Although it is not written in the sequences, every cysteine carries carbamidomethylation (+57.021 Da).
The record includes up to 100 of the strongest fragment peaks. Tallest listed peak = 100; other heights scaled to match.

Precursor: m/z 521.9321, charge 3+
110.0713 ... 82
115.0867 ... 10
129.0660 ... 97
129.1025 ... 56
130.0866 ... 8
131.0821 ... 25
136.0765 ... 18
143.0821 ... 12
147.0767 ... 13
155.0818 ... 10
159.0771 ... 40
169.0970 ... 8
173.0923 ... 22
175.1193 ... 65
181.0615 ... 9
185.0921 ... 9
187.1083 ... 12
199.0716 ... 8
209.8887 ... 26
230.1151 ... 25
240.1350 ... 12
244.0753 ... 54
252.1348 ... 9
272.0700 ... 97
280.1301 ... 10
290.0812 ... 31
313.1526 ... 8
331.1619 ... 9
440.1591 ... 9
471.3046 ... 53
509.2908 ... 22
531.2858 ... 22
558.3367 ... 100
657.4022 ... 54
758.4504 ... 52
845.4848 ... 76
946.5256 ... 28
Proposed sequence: ECVSAATSTVSPAKR [confident, 99%]
Mods: only the fixed ones; Elemental formula: C63H110N20O24S; Monoisotopic mass: 1562.7723 Da; Share of listed intensity explained: 63%; Cleavages seen: 9 of 14; Order not fixed by the main ion series: E1-C2, V3-A5, P12-K14
Fragment ions: 558.34 -> y5; 272.07 -> b2-H2O; 845.48 -> y8; 175.12 -> y1; 657.40 -> y6; 471.30 -> y4; 758.45 -> y7; 159.08 -> internal SA; 290.08 -> b2; 946.53 -> y9; 131.08 -> internal SA-CO; 230.12 -> internal SAA; 509.29 -> y10++; 173.09 -> internal AT; 143.08 -> internal AA; 187.11 -> internal VS; 115.09 -> internal AA-CO; 155.08 -> internal AT-H2O; 331.16 -> internal SAAT; 185.09 -> internal SP; 169.10 -> internal PA

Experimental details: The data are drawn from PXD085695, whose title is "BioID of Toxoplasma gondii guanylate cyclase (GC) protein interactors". The sample was obtained from Toxoplasma gondii RH. Sample details: strain: RH; material: tachyzoites (purified from human foreskin fibroblasts); treatment: biotin 160 µM; time: 18 h; medium: D10 medium on human foreskin fibroblasts; extract: streptavidin pull-down of biotinylated proteins, on-bead trypsin digest. Peptides were produced with trypsin as the protease. MS used: Q Exactive.